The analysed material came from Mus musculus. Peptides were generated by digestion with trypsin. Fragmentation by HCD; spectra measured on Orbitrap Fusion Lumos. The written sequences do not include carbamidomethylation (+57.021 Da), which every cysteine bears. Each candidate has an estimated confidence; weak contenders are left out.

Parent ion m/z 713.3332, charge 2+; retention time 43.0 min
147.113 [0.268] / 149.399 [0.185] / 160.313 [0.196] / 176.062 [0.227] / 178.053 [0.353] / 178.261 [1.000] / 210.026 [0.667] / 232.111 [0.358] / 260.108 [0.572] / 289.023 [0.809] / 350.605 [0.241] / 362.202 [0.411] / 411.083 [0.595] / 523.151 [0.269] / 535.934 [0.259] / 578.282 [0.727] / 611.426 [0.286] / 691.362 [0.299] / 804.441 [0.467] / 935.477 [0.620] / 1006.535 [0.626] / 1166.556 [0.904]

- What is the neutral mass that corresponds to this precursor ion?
  First m/z − 1.00728, then × 2: 1424.652 Da.

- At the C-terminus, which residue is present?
  K (lysine).

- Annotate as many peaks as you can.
  147.113  y1+
362.202  y3+
578.282  y5+
691.362  y6+
804.441  y7+
935.477  y8+
1006.535  y9+
1166.556  y10+
260.108  b2+
232.111  a2+
523.151  CCAM internal

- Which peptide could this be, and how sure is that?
  VCCAMLISESQK, probability 99%

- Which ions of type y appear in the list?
  y1, y3, y5, y6, y7, y8, y9 and y10.

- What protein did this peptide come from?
  Zinc finger protein 346 (Znf346, Q9R0B7), residues 77 to 88; the same sequence is also encoded elsewhere (other genes: 1).

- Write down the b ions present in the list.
  b2.

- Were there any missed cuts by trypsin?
  None were missed.